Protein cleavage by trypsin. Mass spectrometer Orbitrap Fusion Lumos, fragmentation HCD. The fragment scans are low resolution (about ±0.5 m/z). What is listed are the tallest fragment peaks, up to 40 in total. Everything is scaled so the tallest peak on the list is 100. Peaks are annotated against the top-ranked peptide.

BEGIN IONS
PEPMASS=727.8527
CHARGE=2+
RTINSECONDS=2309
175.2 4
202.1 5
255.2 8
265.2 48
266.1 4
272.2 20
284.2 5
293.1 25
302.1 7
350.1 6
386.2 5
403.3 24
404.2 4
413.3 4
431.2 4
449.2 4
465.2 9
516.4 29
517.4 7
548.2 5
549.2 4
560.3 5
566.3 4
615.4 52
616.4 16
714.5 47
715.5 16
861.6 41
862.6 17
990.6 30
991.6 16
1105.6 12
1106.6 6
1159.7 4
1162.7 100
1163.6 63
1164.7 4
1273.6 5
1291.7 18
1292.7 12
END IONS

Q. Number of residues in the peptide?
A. 12 residues.

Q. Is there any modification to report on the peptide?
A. No modification to report.

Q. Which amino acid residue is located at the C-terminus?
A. Arginine (R).

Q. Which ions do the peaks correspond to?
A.
* 175.2 = y1
* 272.2 = y2
* 403.3 = y3
* 516.4 = y4
* 615.4 = y5
* 714.5 = y6
* 861.6 = y7
* 431.2 = y7 2+
* 990.6 = y8
* 1105.6 = y9
* 1162.7 = y10
* 1291.7 = y11
* 293.1 = b2
* 350.1 = b3
* 465.2 = b4
* 255.2 = y2-NH3
* 386.2 = y3-NH3
* 1273.6 = y11-H2O
* 265.2 = a2
* 566.3 = a5
* 404.2 = y3 isotope
* 517.4 = y4 isotope
* 616.4 = y5 isotope
* 715.5 = y6 isotope
* 862.6 = y7 isotope
* 991.6 = y8 isotope
* 1106.6 = y9 isotope
* 1163.6 = y10 isotope
* 1292.7 = y11 isotope

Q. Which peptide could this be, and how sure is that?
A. YEGDEFVVLMPR, probability 99%